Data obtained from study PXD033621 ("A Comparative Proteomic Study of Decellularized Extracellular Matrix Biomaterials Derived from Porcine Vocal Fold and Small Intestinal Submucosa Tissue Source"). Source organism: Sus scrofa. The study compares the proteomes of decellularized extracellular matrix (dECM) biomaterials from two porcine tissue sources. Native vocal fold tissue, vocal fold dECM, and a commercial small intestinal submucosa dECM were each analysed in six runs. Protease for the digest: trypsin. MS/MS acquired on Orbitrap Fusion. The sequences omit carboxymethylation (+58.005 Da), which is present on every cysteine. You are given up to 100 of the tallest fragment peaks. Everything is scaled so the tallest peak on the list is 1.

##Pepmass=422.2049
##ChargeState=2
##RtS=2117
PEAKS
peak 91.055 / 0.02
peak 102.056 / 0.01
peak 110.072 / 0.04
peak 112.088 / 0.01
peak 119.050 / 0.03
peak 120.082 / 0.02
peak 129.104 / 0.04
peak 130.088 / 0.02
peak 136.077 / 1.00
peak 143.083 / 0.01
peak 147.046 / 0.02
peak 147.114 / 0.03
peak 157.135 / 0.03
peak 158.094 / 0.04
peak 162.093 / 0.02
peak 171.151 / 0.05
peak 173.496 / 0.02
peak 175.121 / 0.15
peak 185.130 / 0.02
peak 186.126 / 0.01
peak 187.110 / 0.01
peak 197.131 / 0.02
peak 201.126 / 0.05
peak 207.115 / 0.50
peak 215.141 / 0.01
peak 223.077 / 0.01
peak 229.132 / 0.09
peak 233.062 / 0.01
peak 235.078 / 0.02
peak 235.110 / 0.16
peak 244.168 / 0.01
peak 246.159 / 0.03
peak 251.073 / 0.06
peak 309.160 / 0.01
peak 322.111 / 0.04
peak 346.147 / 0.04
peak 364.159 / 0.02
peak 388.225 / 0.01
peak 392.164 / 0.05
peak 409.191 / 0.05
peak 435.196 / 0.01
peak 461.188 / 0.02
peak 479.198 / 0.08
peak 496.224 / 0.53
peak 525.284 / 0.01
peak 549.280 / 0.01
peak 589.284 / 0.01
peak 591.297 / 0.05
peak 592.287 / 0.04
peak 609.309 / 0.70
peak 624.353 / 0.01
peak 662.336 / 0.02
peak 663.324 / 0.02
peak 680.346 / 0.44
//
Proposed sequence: YAISM[Dioxidation]AR (confidence 0.90)
Formula: C35H58N10O12S
Theoretical neutral mass: 842.3956 Da
Explained intensity: 90%
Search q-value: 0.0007
Measured neutral mass: 842.395 Da
Interpreted peaks:
112.088  immonium R-NH3
136.077  immonium Y
157.135  AI-CO internal
158.094  y1-NH3
175.121  y1
185.130  AI internal
201.126  IS internal
207.115  a2
223.077  SM[Dioxidation]-CO internal
229.132  y2-NH3
233.062  SM[Dioxidation]-H2O internal
235.078  M[Dioxidation]A internal
235.110  b2
246.159  y2
251.073  SM[Dioxidation] internal
322.111  SM[Dioxidation]A internal
346.147  ISM[Dioxidation]-H2O internal
364.159  ISM[Dioxidation] internal
392.164  y3-NH3
409.191  y3
435.196  AISM[Dioxidation] internal
479.198  y4-NH3
496.224  y4
591.297  y5-H2O
592.287  y5-NH3
609.309  y5
662.336  y6-H2O
663.324  y6-NH3
680.346  y6